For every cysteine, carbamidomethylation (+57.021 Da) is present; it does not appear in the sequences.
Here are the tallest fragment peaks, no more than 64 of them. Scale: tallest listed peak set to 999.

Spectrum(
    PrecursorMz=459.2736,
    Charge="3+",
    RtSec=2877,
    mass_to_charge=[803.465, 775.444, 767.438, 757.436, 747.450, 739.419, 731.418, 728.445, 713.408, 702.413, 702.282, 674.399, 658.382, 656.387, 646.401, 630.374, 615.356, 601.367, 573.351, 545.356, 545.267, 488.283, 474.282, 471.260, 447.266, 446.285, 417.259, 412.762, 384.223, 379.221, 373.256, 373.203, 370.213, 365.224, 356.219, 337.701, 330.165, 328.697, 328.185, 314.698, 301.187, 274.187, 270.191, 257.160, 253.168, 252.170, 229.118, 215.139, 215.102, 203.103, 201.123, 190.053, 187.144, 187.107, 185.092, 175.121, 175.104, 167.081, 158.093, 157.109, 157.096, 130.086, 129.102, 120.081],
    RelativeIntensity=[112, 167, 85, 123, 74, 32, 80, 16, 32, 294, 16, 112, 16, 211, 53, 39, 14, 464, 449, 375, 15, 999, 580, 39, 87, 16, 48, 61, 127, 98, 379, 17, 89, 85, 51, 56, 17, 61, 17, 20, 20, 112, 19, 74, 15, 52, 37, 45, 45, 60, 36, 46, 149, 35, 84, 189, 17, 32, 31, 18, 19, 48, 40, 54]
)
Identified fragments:
y4: 488.283
b4: 474.282
y5: 601.367
b5: 573.351
y3: 373.256
a5: 545.356
y6: 702.413
b6-H2O: 656.387
y1: 175.121
b7: 775.444
internal-TL-CO: 187.144
b7-H2O: 757.436
y2: 274.187
b6: 674.399
y7: 803.465
b7-H2O^2: 379.221
internal-TT-H2O: 185.092
a7: 747.450
y2-NH3: 257.160
b6-H2O^2: 328.697
internal-TT: 203.103
b6^2: 337.701
imm(F): 120.081
a6: 646.401
b3: 417.259
internal-DV: 215.102
internal-TL: 215.139
internal-GV-CO: 129.102
y4-NH3: 471.260
internal-LD: 229.118
internal-VT: 201.123
internal-DV-CO: 187.107
y1-NH3: 158.093
y5^2: 301.187
internal-GV: 157.096
b2: 270.191
y1-H2O: 157.109
internal-TLD: 330.165
internal-LDV: 328.185
a4: 446.285
b2-NH3: 253.168
Rank 1: RLFGVTTLDVVR (firm)
Modified residues: none
Chemical formula: C62H106N18O17
Monoisotopic mass: 1374.7983 Da
Precursor mass error: +0.5 ppm
Intensity explained: 84%
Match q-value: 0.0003
Neutral mass: 1374.799 Da

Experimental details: Proteins were cut into peptides with trypsin. Tandem mass spectra were obtained on Q Exactive HF.